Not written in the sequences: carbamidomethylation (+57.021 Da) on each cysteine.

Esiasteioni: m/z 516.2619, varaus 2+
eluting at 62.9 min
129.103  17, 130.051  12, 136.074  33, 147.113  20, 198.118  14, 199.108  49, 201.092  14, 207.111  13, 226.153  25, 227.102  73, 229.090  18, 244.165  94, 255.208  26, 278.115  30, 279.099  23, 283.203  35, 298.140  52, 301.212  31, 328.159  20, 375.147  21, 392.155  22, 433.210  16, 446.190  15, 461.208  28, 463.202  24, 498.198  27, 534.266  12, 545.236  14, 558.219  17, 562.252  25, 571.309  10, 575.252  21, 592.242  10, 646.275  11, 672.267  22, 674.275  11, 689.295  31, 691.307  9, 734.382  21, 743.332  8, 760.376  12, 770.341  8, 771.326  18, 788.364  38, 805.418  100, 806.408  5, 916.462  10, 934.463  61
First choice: PEFSVGNGPK
Conf.: toss-up
Could also be: EPFSVGNGPK, long shot
The order of two neighbouring residues is in doubt.
Labelled peaks (top candidate): 129.103: y_1-H2O+, 147.113: y_1+, 199.108: a_2+, 226.153: y_2-H2O+, 227.102: b_2+, 244.165: y_2+, 328.159: VGNG internal, 770.341: b_8-H2O+, 771.326: b_8-NH3+, 788.364: b_8+, 805.418: y_8+, 934.463: y_9+

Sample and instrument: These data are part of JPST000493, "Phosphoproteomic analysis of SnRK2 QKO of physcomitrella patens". Digestion enzyme: trypsin. The mass spectrometer used for acquisition was TripleTOF 5600.